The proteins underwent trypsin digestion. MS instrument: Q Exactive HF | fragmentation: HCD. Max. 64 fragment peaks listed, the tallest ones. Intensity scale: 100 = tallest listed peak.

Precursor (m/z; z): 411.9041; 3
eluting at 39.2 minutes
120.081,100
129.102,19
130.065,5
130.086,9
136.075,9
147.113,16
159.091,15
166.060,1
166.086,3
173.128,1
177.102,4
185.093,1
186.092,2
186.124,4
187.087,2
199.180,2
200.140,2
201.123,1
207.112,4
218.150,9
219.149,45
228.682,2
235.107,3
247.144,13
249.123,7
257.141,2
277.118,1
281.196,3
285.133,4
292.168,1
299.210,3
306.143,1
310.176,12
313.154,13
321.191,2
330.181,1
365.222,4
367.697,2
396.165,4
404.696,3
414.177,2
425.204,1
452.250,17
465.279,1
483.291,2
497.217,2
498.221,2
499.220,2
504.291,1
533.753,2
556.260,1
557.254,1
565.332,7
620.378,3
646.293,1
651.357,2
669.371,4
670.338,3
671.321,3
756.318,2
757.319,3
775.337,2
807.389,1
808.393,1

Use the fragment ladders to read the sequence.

The precursor ion at m/z 411.9041 carries charge 3+, so its neutral mass is 1232.690 Da.

In the y series, reading runs from the C-terminus and begins at water plus a proton (19.018):
y1 147.113: +128.095 = K
y2 218.150: +71.037 = A
y3 365.222: +147.072 = F
y4 452.250: +87.028 = S
y5 565.332: +113.082 = L/I
The gap from the last y ion to the whole peptide (MH+) is 668.37, which corresponds to an unread stretch

For the b series, read from the N-terminus and start from a proton (1.007):
b2 186.124: +185.117 = a gap, perhaps G + K
b3 299.210: +113.086 = L/I
b5 483.291: +184.081 = a gap, perhaps P + S
b6 669.371: +186.080 = W

Putting the steps together: <185.117>L<184.081>WLSFAK. This is not a full sequence. Leu and Ile weigh the same, so both are written L.

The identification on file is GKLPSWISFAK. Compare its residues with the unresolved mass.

GK accounts for the 185.117 gap (calc. 185.116).
PS accounts for the 184.081 gap (calc. 184.085).
Calculated mass 1232.692 Da; observed 1232.690 Da.

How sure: 0.99
Explained peaks: 120.08: F immonium, 129.10: y1-H2O, 452.25: y4, 147.11: y1, 159.09: W immonium, 218.15: y2, 130.09: y1-NH3, 565.33: y5, 207.11: SF-CO internal, 669.37: b6, 365.22: y3, 186.12: b2, 281.20: b3-H2O, 235.11: SF internal, 299.21: b3, 483.29: b5, 651.36: b6-H2O, 200.14: y2-H2O, 367.70: y6-NH3²⁺, 306.14: SFA internal, 185.09: PS internal, 465.28: b5-H2O, 201.12: y2-NH3